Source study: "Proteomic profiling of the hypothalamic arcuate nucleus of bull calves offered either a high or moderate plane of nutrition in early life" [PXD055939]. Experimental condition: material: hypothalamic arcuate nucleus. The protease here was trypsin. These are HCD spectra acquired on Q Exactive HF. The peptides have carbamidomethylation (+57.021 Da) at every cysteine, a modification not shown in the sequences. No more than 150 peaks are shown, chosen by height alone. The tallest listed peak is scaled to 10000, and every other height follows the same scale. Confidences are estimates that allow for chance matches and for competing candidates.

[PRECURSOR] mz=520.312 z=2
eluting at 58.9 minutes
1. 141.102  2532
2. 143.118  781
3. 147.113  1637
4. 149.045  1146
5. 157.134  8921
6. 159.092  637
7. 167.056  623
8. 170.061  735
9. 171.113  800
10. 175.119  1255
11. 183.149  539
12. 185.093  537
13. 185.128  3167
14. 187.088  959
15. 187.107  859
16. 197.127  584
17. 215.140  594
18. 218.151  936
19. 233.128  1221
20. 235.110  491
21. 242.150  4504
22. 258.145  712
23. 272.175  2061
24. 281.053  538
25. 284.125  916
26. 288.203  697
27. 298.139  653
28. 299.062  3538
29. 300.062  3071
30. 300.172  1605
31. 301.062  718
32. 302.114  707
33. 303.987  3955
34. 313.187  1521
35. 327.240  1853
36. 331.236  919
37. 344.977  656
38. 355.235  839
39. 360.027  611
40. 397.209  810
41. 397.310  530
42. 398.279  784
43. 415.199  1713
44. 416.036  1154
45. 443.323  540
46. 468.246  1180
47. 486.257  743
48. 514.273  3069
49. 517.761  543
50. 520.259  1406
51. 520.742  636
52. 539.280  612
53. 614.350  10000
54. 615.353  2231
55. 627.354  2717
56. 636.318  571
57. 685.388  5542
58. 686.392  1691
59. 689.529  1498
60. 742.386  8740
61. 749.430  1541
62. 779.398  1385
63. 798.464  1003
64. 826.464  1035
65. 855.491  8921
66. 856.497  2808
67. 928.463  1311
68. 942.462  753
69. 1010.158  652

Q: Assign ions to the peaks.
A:
  147.11 y1
  218.15 y2
  331.24 y3
  614.35 y6
  685.39 y7
  798.46 y8
  855.49 y9
  185.13 b2
  242.15 b3
  355.24 b4
  157.13 a2
  327.24 a4
  143.12 internal LG-CO
  171.11 internal LG
  284.13 internal PGE
  397.21 internal PGEL
  468.25 internal PGELA
  615.35 y6 isotope
  686.39 y7 isotope
  856.50 y9 isotope

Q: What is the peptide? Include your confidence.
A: {"ALGLAPGELAK": "99%"}
Another precursor seems to contribute: IWDIGGQPR, 2+, precursor 521.28. Ions: y1 175.12, b2 300.17, b3 415.20, y5 514.27, y6 627.35, y7 742.39, y8 928.46